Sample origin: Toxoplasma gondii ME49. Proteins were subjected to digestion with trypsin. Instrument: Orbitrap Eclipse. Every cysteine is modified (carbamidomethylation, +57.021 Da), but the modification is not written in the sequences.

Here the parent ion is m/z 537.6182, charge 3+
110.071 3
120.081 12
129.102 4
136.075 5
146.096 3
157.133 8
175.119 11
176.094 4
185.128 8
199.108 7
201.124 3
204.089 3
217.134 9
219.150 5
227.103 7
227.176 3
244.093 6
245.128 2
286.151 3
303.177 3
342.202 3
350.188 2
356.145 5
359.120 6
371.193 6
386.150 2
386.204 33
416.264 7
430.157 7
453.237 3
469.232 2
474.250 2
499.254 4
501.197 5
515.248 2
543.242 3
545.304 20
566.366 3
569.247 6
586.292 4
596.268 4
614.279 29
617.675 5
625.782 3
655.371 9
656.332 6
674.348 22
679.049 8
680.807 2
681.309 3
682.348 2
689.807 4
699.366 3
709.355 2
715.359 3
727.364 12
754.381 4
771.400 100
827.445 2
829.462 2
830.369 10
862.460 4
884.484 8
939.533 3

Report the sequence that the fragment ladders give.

For precursor m/z 537.6182 and charge 3+: neutral mass 1609.833 Da.

The y-ion series, read from the C-terminus, with a start of 19.018 (water plus a proton):
y1 175.119: +156.101 = R
y2 303.177: +128.058 = Q
y3 416.264: +113.087 = L/I
y4 545.304: +129.040 = E
y5 674.348: +129.044 = E
y6 771.400: +97.052 = P
y7 884.484: +113.084 = L/I
Beyond the last y ion, up to the whole peptide (MH+): 726.36 = a gap, left open

b series read N-terminus first; origin at a proton (1.007):
b2 185.128: +184.121 = a gap that may be A + L/I (this step gives no order)
b 371.193: +186.065 = a gap that may be W, or A + D, or E + G (this step gives no order)
b 499.254: +128.061 = Q
b 614.279: +115.025 = D
b 727.364: +113.085 = L/I

So far the sequence reads {184.121}{186.065}QDLLPEELQR, with masses in place of the unread parts. Any L could be I.

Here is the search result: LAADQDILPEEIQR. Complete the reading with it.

LA weighs 184.121, for the gap of 184.121.
AD weighs 186.064, for the gap of 186.065.
Whole peptide: calculated 1609.831 Da, measured 1609.833.

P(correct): 99%
Fragment matches: 771.400: y6; 386.204: y6^2; 614.279: b6; 674.348: y5; 545.304: y4; 727.364: b7; 175.119: y1; 157.133: a2; 884.484: y7; 185.128: b2; 430.157: int ADQD; 227.103: int PE; 199.108: int PE-28; 416.264: y3; 244.093: int DQ; 359.120: int DQD; 371.193: b4; 656.332: y5-18; 356.145: int PEE; 754.381: y6-17; 596.268: b6-18; 499.254: b5; 286.151: y2-17; 699.366: a7; 303.177: y2; 342.202: int DIL; 227.176: int IL; 709.355: b7-18; 469.232: int LPEE